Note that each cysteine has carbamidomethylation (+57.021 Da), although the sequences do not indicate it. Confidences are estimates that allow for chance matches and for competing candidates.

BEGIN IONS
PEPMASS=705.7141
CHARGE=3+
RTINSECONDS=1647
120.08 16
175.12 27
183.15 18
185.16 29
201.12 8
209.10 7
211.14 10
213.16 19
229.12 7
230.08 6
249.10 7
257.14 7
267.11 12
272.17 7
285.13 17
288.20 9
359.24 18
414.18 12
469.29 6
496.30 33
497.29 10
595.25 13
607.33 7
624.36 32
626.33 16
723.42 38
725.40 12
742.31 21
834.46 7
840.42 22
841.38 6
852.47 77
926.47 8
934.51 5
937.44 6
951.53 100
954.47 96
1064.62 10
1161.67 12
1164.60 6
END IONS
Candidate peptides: {"LVFHEVDNPLVEVQHALR": "high"}
Modifications: none
Theoretical neutral mass: 2114.1273 Da
Bond coverage: 15 of 17
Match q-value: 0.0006
Precursor neutral mass: 2114.120 Da
Annotation: [(120.08, "imm. F"), (175.12, "y1"), (183.15, "int(PL-CO)"), (185.16, "a2"), (201.12, "int(EV-CO)"), (209.10, "int(HA)"), (211.14, "int(PL)"), (213.16, "b2"), (229.12, "int(EV)"), (230.08, "int(DN)"), (249.10, "int(HE-H2O)"), (257.14, "int(FH-CO)"), (267.11, "int(HE)"), (285.13, "int(FH)"), (288.20, "y2"), (359.24, "y3"), (414.18, "int(FHE)"), (469.29, "a4"), (496.30, "y4"), (497.29, "b4"), (607.33, "y5-NH3"), (624.36, "y5"), (626.33, "b5"), (723.42, "y6"), (725.40, "b6"), (834.46, "y7-H2O"), (840.42, "b7"), (852.47, "y7"), (926.47, "a8"), (934.51, "y8-NH3"), (937.44, "b8-NH3"), (951.53, "y8"), (954.47, "b8"), (1064.62, "y9"), (1161.67, "y10"), (1164.60, "b10")]

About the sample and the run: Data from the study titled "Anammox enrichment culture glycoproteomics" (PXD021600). Organisms in this study: Candidatus Kuenenia stuttgartensis and Candidatus Brocadia sapporoensis. The proteins were cleaved with trypsin. Fragmentation: HCD; instrument: Q Exactive.